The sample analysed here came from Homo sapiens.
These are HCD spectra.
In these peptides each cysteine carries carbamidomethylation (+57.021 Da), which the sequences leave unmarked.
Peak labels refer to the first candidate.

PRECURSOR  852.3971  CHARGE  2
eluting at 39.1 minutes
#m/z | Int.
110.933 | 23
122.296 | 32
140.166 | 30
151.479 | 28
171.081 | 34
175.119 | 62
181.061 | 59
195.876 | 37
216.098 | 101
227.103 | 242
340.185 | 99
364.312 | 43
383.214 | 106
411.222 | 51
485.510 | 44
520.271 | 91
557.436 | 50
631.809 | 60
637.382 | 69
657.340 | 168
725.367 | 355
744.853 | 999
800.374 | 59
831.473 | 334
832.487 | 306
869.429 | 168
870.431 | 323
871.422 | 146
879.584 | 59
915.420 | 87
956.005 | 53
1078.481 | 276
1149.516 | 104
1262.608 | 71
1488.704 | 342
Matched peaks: y1 (175.119), b2 (216.098), internal PE (227.103), internal PEL (340.185), y3 (383.214), internal PELA (411.222), y4 (520.271), y10^2 (631.809), y5 (657.340), y12^2 (744.853), y13-NH3^2 (800.374), y7 (915.420), y8 (1078.481), y9 (1149.516), y10 (1262.608), y12 (1488.704)
Best match: SQPELAYEEHHAHR, 99%
Chemical formula: C73H106N24O24
Calculated mass: 1702.7812 Da
Mass error: -0.9 ppm
Backbone bonds with an ion: 9 of 13
Precursor neutral mass: 1702.780 Da
Residues the ladder does not order: S1-Q2, P3-E4, A12-H13